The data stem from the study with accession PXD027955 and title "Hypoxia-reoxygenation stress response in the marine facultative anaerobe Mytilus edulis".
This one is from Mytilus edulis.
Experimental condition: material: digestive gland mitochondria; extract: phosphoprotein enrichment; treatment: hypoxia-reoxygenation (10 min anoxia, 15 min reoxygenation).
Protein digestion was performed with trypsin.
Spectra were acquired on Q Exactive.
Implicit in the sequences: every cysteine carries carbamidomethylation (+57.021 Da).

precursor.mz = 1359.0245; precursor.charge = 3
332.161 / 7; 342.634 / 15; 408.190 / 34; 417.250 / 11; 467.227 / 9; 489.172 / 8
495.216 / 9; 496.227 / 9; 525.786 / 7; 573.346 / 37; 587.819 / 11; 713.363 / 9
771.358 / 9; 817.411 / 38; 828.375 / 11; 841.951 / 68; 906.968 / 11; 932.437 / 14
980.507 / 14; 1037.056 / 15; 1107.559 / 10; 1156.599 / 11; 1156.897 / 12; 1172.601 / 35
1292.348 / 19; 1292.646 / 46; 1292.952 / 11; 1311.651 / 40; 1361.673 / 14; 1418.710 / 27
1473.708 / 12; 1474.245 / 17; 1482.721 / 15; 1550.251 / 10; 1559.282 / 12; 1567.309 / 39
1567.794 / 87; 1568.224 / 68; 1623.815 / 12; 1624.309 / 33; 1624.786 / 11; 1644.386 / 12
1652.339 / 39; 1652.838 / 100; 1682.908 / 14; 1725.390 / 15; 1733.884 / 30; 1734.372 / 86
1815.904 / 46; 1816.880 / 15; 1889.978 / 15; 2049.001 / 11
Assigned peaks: 573.35 (y4), 817.41 (y6 +ED), 932.44 (y7 +D), 1682.91 (y14), 841.95 (y14++), 1172.60 (y20++), 1311.65 (y22++ +YD), 1418.71 (y24++ +N(deam)V), 1482.72 (y25++ +Q), 1567.79 (y27++ +GI), 1624.31 (y28++ +L), 1652.84 (y29++ +G), 1734.37 (y30++ +Y), 1815.90 (y31++ +Y), 771.36 (b6), 1156.60 (y9-NH3), 1473.71 (y25-H2O++), 1474.25 (y25-NH3++), 1559.28 (y27-NH3++), 1725.39 (y30-H2O++), 332.16 (int SPF), 408.19 (int PFY)
Candidate: ISPFYYGLGIQN(deam)VYDNGTIFEPAILDIKDEDLRER
Certainty: toss-up
Also possible: ISPFYYGLGIQ(deam)NVYDNGTIFEPAILDIKDEDLRER - long shot
Positional isomers that this scan does not fully resolve.
Measured neutral mass: 4074.052 Da